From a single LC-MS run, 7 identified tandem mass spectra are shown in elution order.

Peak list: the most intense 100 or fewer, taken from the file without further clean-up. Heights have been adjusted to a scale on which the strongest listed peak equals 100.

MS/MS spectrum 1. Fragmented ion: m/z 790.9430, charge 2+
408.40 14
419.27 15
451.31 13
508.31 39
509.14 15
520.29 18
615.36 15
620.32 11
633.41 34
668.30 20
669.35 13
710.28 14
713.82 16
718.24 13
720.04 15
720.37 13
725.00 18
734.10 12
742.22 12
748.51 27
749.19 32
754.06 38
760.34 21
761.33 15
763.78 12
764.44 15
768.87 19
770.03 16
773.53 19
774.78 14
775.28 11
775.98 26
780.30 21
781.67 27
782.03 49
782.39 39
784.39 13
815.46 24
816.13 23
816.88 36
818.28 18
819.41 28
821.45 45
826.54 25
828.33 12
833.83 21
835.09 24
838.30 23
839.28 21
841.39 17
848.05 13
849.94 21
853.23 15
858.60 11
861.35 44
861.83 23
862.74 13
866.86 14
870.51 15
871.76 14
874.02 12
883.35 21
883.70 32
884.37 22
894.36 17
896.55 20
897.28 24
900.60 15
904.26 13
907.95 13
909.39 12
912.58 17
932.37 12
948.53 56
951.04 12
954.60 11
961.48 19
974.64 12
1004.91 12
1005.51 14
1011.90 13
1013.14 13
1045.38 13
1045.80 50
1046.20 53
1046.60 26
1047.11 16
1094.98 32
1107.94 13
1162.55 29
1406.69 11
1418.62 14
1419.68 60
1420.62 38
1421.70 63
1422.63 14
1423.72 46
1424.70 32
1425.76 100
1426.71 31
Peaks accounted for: b(1) at 419.27, b(2) at 520.29, b(3)-H2O at 615.36, y(5) at 620.32, b(3) at 633.41, b(4) at 720.37, y(6) at 748.51, precursor-H2O(2+) at 782.03, b(5)-H2O at 815.46, y(7) at 861.35, y(8) at 948.53, b(6) at 961.48, y(10) at 1162.55, b(10) at 1406.69
Best hit: [+304.2071]-NTLSLQMNSLR
Estimated confidence: fairly high
Competing matches: nothing close
Modifications: a TMTpro tag on the N-terminus; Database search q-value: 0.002; Precursor neutral mass: 1579.871 Da

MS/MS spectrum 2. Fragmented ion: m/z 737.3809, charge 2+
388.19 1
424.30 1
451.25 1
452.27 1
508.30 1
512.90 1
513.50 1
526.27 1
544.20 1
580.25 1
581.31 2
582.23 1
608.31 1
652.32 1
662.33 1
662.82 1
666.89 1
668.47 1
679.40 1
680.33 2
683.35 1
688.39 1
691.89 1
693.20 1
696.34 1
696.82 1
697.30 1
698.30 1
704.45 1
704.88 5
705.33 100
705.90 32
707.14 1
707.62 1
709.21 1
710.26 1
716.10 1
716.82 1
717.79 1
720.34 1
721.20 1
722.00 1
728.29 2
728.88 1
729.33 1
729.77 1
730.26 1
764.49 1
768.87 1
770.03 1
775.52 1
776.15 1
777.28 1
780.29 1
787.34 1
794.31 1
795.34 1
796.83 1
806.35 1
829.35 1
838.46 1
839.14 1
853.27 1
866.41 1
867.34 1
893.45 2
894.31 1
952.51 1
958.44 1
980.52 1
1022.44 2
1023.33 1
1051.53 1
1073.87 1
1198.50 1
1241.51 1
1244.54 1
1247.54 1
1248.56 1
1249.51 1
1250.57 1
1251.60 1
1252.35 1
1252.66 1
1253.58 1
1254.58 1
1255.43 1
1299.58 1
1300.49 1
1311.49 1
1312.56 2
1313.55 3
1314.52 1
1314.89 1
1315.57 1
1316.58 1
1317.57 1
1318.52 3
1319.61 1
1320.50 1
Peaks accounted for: none made
Best hit: [+304.2071]-FEVWNAM[+15.9949]TR
Estimated confidence: fairly high
Competing matches: nothing close
Modifications: a TMTpro tag on the N-terminus and oxidation on M7; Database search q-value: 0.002; Precursor neutral mass: 1472.747 Da

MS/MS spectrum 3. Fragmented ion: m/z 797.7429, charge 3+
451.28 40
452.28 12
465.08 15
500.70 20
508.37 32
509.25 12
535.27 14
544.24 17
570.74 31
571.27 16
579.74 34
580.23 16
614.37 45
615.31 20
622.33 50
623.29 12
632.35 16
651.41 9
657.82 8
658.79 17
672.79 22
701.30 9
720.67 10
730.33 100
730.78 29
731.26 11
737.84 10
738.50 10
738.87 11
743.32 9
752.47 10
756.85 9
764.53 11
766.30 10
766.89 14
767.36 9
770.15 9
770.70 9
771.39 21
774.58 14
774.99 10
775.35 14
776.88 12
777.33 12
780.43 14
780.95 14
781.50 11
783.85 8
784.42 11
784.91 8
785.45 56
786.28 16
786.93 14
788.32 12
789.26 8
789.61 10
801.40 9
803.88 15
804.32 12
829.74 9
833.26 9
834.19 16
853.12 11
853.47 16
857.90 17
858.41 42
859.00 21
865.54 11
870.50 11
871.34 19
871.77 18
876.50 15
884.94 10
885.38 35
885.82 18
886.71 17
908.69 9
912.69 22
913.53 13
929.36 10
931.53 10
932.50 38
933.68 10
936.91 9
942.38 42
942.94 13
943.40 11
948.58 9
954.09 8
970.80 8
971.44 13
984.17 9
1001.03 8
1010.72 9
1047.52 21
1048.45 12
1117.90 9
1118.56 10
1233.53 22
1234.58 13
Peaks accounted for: y(1) at 451.28, y(1)+i at 452.28, y(2) at 508.37, y(2)+i at 509.25, b(7)(2+) at 544.24, b(8)-H2O(2+) at 570.74, b(8)(2+) at 579.74, b(3)-H2O at 614.37, b(3)-H2O+i at 615.31, y(3) at 622.33, y(3)+i at 623.29, b(3) at 632.35, b(9)(2+) at 672.79, b(10)(2+) at 730.33, y(4) at 785.45, y(4)+i at 786.28, b(11)(2+) at 803.88, b(12)(2+) at 885.38, y(5) at 932.50, y(5)+i at 933.68, b(13)(2+) at 942.38, y(6) at 1047.52, y(6)+i at 1048.45, y(7) at 1233.53, y(7)+i at 1234.58
Best hit: [+304.2071]-EVVC[+57.0215]HASAWDFYNGK[+304.2071]
Estimated confidence: high
Competing matches: nothing close
Modifications: a TMTpro tag on the N-terminus, carbamidomethylation on C4 and a TMTpro tag on K15; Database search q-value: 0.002; Precursor neutral mass: 2390.207 Da

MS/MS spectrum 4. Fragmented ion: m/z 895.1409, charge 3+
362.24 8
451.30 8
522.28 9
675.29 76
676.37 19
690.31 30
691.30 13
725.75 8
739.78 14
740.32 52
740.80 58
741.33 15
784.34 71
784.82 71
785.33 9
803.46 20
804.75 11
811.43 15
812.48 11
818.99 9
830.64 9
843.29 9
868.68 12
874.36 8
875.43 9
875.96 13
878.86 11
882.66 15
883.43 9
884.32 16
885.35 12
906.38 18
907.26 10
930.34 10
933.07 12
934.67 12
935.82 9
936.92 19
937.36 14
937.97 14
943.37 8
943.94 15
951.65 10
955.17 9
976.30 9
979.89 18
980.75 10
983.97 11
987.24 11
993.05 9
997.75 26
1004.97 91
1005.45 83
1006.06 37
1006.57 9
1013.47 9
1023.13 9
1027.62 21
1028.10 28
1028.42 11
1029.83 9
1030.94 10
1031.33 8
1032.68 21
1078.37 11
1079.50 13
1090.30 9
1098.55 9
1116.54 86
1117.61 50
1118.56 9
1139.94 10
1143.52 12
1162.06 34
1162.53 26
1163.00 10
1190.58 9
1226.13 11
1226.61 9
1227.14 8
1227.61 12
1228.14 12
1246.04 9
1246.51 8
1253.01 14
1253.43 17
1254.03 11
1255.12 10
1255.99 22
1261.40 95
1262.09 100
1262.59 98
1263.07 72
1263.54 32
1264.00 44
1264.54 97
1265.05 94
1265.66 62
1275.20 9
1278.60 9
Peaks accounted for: b(1) at 362.24, b(4) at 675.29, b(4)+i at 676.37, y(6) at 690.31, y(6)+i at 691.30, b(9)(2+) at 784.34, y(12)(2+) at 803.46, b(6)-H2O at 874.36, y(8) at 906.38, y(8)+i at 907.26, b(12)(2+) at 933.07, b(13)(2+) at 997.75, y(15)(2+) at 1004.97, b(7) at 1078.37, y(10) at 1116.54, y(10)+i at 1117.61, b(16)(2+) or y(18)(2+) at 1162.06
Best hit: [+304.2071]-GPTDC[+57.0215]GWGK[+304.2071]PISESLESVR
Estimated confidence: high
Competing matches: nothing close
Modifications: a TMTpro tag on the N-terminus, carbamidomethylation on C5 and a TMTpro tag on K9; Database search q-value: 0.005; Precursor neutral mass: 2682.401 Da

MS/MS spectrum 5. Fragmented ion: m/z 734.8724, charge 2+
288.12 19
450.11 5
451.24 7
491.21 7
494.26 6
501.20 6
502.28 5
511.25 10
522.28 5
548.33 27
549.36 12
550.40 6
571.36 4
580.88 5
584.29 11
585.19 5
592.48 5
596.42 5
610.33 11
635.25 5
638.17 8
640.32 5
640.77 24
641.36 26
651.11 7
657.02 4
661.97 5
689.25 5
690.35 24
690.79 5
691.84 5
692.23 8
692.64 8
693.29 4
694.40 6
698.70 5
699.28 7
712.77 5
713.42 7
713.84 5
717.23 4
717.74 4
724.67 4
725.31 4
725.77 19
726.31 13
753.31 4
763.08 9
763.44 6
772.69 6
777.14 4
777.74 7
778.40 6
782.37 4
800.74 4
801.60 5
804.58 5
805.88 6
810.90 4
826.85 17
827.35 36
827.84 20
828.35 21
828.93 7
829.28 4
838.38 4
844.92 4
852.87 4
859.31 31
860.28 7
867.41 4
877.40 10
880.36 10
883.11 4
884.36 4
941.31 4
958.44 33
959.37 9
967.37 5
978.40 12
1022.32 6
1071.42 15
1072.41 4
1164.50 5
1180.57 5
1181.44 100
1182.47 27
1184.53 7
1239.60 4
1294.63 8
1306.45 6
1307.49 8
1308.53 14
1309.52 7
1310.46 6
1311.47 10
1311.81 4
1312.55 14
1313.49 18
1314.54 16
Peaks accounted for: y(2) at 288.12, b(1) at 491.21, y(5)-H2O at 699.28, y(5) at 717.23, precursor-H2O(2+) at 725.77, y(6)-H2O at 859.31, y(6) at 877.40, b(4) at 880.36, y(7) at 978.40, b(6)-NH3 at 1164.50, b(6) at 1181.44, b(6)+i at 1182.47, b(7) at 1294.63
Best hit: [+304.2071]-WTC[+57.0215]QWDLR
Estimated confidence: high
Competing matches: nothing close
Modifications: a TMTpro tag on the N-terminus and carbamidomethylation on C3; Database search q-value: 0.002; Source protein: Plexin-B2 (PLXNB2, F7E8S5); Precursor neutral mass: 1467.730 Da

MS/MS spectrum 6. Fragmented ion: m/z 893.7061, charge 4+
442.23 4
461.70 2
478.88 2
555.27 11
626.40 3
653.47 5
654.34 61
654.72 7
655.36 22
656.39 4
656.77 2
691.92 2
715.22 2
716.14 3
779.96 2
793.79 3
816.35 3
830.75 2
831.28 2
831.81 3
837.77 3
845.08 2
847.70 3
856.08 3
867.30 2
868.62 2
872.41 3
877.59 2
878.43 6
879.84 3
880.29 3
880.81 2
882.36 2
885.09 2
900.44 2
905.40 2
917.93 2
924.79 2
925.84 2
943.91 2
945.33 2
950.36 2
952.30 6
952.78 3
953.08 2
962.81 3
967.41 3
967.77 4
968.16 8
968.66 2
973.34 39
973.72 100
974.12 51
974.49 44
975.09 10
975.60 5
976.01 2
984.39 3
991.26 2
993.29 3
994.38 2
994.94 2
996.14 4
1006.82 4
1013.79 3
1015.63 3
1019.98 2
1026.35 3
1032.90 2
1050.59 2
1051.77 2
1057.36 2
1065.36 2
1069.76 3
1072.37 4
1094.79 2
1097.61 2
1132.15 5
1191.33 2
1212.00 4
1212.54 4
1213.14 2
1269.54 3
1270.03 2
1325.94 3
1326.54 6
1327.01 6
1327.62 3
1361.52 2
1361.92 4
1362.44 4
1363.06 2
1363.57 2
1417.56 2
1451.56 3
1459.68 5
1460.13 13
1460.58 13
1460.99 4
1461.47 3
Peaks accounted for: b(1) at 442.23, b(2) at 555.27, a(3) at 626.40, b(3) at 654.34, y(24)(3+) at 973.72, y(7) at 974.12, y(11) at 1417.56, y(24)(2+) at 1460.13
Best hit: [+304.2071]-HLVPVANDC[+57.0215]YIVLLDQDTNLM[+15.9949]HSIWER
Estimated confidence: fairly high
Competing matches: nothing close
Modifications: a TMTpro tag on the N-terminus, carbamidomethylation on C9 and oxidation on M21; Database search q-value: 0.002; Precursor neutral mass: 3570.795 Da

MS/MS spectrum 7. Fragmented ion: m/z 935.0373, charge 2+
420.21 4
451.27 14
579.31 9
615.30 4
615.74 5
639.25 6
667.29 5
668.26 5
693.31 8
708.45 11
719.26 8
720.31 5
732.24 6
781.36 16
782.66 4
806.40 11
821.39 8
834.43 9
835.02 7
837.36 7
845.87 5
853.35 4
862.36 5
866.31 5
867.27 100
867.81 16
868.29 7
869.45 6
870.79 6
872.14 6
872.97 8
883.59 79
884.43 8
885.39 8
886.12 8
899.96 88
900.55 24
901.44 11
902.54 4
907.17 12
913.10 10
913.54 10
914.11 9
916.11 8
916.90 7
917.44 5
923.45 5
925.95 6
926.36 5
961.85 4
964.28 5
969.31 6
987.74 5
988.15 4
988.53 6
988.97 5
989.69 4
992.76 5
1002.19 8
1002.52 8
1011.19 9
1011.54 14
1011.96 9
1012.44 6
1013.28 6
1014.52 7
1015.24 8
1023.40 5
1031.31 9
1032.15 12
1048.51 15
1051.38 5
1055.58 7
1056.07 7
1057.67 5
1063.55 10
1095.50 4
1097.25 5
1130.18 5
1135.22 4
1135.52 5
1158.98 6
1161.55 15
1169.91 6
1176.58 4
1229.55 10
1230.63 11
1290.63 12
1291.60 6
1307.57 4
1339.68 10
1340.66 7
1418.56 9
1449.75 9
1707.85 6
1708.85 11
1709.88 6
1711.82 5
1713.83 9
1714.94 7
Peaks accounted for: b(1) at 420.21, y(1) at 451.27, y(2) at 579.31, b(3) at 693.31, y(3) at 708.45, b(4) at 806.40, y(4) at 821.39, precursor-H2O(2+) at 925.95, b(6) at 1048.51, y(6) at 1063.55, b(7) at 1161.55, y(7) at 1176.58, b(8) at 1290.63, b(8)+i at 1291.60, b(9) at 1418.56, y(9) at 1449.75
Best hit: [+304.2071]-DC[+57.0215]LLELIEQK[+304.2071]
Estimated confidence: fairly high
Competing matches: nothing close
Modifications: a TMTpro tag on the N-terminus, carbamidomethylation on C2 and a TMTpro tag on K10; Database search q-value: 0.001; Precursor neutral mass: 1868.060 Da

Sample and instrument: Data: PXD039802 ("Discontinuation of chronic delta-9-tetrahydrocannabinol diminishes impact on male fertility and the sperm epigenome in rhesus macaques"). Biological source: Macaca mulatta. Sample conditions: run type: fraction series; material: seminal fluid; mixed conditions: pre-THC, moderate THC, heavy THC and post-discontinuation samples plus pooled reference. Proteins were digested with trypsin. Analysis was carried out on Orbitrap Fusion. The fragment scans are low resolution (about ±0.5 m/z).